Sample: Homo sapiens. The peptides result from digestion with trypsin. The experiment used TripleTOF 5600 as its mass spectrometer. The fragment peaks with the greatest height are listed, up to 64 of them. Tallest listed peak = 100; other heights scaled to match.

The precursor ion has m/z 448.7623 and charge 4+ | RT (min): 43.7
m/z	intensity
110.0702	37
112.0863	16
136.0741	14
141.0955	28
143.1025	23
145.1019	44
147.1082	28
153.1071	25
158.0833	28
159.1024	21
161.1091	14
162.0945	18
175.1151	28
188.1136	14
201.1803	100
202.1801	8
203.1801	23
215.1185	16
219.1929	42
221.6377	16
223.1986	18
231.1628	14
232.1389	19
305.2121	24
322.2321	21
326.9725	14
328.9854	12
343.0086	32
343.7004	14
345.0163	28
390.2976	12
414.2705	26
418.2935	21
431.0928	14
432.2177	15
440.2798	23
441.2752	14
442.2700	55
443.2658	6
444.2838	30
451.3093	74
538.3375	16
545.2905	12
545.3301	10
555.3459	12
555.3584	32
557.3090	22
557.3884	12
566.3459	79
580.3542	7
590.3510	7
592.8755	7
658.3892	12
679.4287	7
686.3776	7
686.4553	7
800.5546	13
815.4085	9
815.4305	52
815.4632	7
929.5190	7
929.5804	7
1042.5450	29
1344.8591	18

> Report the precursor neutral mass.
1791.020 Da. Working: subtract the proton mass 1.00728 from the m/z, then multiply by 4.

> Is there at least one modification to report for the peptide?
Yes. Modification entry: an iTRAQ 8-plex tag on the N-terminus and an iTRAQ 8-plex tag on K10.

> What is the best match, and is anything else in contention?
* (+304.21)-HLMELNALDK(+304.21) - near certain

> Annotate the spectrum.
451.3093 (y1+) | 566.3459 (y2+) | 679.4287 (y3+) | 442.2700 (b1+) | 221.6377 (b1++) | 555.3584 (b2+) | 343.7004 (b3++) | 815.4305 (b4+) | 1042.5450 (b6+) | 557.3090 (b7++) | 414.2705 (a1+) | 658.3892 (a3+) | 110.0702 (immonium H) | 305.2121 (whole tag)

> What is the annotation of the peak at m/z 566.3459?
You are looking at y2+ at m/z 566.3459, which corresponds to the last 2 residues (DK), charge 1+.

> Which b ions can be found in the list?
b1, b2, b3, b4, b6 and b7.

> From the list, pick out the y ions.
y1, y2 and y3.

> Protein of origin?
ATP-dependent DNA/RNA helicase DHX36 (DHX36, Q9H2U1), residues 673 to 682.